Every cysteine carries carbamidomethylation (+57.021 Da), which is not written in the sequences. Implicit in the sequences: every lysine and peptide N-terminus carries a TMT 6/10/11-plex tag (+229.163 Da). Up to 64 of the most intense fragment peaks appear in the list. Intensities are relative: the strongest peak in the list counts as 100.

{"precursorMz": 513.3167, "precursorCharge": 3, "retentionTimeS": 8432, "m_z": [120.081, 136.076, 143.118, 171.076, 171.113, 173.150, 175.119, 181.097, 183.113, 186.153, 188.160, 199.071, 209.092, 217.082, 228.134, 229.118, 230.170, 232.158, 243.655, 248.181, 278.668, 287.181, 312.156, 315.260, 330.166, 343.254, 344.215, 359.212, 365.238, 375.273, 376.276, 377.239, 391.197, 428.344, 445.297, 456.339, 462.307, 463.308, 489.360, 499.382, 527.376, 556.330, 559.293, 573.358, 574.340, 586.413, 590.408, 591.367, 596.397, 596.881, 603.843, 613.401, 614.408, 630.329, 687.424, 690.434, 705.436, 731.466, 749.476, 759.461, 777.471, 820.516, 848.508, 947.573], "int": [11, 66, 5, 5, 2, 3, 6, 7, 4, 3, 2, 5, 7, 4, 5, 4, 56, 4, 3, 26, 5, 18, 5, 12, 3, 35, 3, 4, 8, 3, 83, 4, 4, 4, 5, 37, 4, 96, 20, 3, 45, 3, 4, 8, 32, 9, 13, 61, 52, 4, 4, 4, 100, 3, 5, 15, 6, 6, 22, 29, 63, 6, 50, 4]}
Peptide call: LLASYAVQSK
Confidence: very high, 99%
Modified residues: only the fixed ones; Elemental formula: C65[13C]8H122N14[15N]2O19; Calculated monoisotopic mass: 1536.9281 Da; Share of listed intensity explained: 82%; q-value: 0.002; Cleavage: one end was not made by the enzyme; Residues whose order the peaks leave open: none
Identified fragments: 136.076: Y immonium; 143.118: internal-AV-CO; 171.113: internal-AV; 228.134: internal-VQ; 230.170: whole tag; 232.158: y2++; 287.181: y3-H2O++; 315.260: a1; 343.254: b1; 376.276: y1; 428.344: a2; 445.297: y2-H2O; 456.339: b2; 463.308: y2; 499.382: a3; 527.376: b3; 573.358: y3-H2O; 574.340: y3-NH3; 586.413: a4; 591.367: y3; 596.397: b4-H2O; 614.408: b4; 690.434: y4; 749.476: a5; 759.461: b5-H2O; 777.471: b5; 820.516: a6; 848.508: b6; 947.573: b7

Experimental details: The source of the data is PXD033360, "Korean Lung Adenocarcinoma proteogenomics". Organism(s): Homo sapiens. The sample: material: lung tissue; clinical group: never-smoker lung adenocarcinoma without EGFR or ALK alteration; extract: tryptic peptides, high-pH reversed-phase fraction, global proteome; fraction: 3. Protease: trypsin. Mass spectrometer: Q Exactive. Fragmentation method: HCD.